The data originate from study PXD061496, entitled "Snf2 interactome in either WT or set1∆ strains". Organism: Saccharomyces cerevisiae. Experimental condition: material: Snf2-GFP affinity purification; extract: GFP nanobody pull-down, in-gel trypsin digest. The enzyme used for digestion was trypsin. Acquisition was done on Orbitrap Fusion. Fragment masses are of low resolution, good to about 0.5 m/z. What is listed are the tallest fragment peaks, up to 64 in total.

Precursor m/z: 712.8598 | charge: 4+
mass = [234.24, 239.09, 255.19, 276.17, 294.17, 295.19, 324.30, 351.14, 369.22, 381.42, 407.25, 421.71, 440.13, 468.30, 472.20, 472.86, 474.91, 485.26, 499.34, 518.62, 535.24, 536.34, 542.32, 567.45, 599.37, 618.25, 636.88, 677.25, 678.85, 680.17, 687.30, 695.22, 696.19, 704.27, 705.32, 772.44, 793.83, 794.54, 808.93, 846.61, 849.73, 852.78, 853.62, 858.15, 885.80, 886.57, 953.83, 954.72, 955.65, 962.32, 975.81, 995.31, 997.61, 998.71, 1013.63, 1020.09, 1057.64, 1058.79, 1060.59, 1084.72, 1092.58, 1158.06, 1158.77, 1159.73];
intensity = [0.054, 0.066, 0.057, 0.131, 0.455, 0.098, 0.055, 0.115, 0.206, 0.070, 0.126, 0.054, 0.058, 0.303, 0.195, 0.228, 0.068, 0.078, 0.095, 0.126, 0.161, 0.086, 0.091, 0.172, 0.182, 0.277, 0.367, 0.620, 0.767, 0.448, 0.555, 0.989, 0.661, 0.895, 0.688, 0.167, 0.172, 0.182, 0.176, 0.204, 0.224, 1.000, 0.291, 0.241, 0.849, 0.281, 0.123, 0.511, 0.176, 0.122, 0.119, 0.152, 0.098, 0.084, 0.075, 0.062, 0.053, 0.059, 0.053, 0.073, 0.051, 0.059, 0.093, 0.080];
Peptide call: GHVLQFEWHQNSLLTN[Deamidated]THPNFLSK
Est. probability: 0.85
Runners-up: GHVLQFEWHQN[Deamidated]SLLTNTHPNFLSK, 0.05
PTMs: deamidation on N16
Molecular formula: C130H190N36O37
Theoretical neutral mass: 2847.4093 Da
Precursor neutral mass: 2847.410 Da
Annotation for the first candidate:
234.24	y2
421.71	y7++
472.20	y8++
636.88	y11++
793.83	y14++
858.15	y15++
618.25	y16+++
680.17	y17+++
1158.06	y19++
772.44	y19+++
852.78	y21+++
885.80	y22+++
294.17	b3
407.25	b4
535.24	b5
997.61	b8
499.34	b8++
953.83	b16++
276.17	b3-H2O